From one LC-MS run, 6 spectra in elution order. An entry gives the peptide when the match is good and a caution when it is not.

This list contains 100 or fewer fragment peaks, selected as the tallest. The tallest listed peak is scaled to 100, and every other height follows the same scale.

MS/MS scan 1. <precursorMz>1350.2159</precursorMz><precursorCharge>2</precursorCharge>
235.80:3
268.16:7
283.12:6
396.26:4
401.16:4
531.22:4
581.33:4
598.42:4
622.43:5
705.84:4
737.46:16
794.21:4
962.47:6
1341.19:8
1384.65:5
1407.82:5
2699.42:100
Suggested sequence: KPAVILDLDETVLNTFDYAGYLTK (confidence 0.60) / other (confidence 0.40)
Identified fragments: internal PAV = 268.16; b4 = 396.26; y5 = 581.33; b6 = 622.43; b7 = 737.46; prec-H2O(2+) = 1341.19; b13 = 1407.82; prec = 2699.42

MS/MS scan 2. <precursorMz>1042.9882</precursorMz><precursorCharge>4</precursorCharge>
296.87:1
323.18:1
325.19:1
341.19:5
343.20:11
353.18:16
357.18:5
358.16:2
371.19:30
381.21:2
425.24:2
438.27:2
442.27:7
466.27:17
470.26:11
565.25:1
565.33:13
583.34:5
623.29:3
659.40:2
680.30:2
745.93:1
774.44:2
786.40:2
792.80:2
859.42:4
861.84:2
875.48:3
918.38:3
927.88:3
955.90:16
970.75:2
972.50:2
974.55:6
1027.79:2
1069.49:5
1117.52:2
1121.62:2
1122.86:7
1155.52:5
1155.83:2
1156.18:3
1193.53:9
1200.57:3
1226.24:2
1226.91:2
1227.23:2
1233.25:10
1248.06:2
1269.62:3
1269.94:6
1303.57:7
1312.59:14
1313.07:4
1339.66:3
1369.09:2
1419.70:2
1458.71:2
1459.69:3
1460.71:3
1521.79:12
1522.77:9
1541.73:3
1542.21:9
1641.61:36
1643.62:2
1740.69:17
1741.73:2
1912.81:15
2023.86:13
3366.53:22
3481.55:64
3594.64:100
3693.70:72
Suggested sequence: not identified

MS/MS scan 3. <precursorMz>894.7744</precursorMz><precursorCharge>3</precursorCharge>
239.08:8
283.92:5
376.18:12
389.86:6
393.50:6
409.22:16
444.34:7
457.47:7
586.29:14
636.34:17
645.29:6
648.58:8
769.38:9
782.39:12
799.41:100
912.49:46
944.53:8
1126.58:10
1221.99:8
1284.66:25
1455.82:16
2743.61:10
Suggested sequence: not identified

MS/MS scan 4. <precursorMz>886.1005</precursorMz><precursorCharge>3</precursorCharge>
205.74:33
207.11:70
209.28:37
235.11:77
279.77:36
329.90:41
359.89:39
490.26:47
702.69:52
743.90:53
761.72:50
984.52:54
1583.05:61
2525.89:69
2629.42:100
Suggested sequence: AYFLEQSDSEIFELIFEEYKR (confidence 0.60) / other (confidence 0.40)
Identified fragments: a2 = 207.11; b2 = 235.11; y11(2+) = 743.90; y7 = 984.52

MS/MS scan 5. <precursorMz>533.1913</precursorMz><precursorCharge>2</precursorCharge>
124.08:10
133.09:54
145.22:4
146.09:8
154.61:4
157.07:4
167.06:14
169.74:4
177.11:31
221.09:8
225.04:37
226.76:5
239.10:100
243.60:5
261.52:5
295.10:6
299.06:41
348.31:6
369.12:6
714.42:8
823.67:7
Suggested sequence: unassigned

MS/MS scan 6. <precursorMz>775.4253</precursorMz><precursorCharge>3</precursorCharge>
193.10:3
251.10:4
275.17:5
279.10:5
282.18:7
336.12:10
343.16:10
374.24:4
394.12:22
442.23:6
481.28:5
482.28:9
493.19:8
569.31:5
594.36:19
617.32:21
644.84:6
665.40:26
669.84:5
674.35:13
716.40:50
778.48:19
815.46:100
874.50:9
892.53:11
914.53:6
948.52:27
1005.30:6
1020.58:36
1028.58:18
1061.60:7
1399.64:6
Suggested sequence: not identified
Several fragments fit a peptide of similar m/z: APLAQIAINAGYDGGVVVNEVQK/3 at m/z 776.09, with y2 = 275.17; b3 = 282.18; y3 = 374.24; b5 = 481.28; b6 = 594.36; y5 = 617.32; b7 = 665.40; y6 = 716.40; b8 = 778.48; y7 = 815.46; b9 = 892.53; y8 = 914.53; b11 = 1020.58; y10 = 1028.58

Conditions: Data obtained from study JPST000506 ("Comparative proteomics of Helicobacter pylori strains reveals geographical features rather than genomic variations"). Conditions of this sample: organism: Helicobacter pylori. Digest: trypsin.